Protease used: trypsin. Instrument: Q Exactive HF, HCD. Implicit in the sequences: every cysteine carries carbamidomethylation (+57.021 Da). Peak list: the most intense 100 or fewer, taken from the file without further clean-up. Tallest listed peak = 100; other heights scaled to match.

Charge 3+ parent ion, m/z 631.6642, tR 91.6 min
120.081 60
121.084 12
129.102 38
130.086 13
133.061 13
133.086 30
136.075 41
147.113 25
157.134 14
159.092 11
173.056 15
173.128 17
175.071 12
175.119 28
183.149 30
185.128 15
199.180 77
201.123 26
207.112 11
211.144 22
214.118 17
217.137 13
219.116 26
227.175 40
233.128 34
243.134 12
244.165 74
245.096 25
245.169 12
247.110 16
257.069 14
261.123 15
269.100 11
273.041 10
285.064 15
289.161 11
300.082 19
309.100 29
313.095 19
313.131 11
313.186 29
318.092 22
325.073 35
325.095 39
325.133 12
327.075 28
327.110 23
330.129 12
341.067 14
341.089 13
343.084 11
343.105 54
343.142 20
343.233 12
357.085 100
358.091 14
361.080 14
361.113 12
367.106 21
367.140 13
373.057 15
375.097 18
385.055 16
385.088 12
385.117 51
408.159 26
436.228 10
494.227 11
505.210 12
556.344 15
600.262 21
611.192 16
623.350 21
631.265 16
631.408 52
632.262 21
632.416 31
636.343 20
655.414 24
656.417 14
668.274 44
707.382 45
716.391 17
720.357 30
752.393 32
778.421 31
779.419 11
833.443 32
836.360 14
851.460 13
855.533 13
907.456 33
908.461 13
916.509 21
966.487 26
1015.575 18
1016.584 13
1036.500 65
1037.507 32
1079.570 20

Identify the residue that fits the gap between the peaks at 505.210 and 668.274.
The residue mass of tyrosine (Y) is 163.063, which matches the gap of 163.064.

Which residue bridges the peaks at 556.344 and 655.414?
The observed gap, 99.070, agrees with the residue mass of valine (V), 99.068.

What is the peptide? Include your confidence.
PYPM(ox)YPATTSLVNVVPK
P(correct): 99%
Could also be: none in contention

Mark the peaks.
y_1-H2O (129.102), y_1-NH3 (130.086), imm(Y) (136.075), y_1 (147.113), a_2 (233.128), y_2 (244.165), y_2 13C (245.169), b_2 (261.123), y_3 (343.233), b_4 (505.210), y_5 (556.344), y_6 (655.414), y_6 13C (656.417), b_5 (668.274), b_7 (836.360), y_8 (855.533)

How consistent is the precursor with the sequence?
The m/z should be 631.6657 in theory, so the error is -2.4 ppm.

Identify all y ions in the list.
y1, y2, y3, y5, y6 and y8.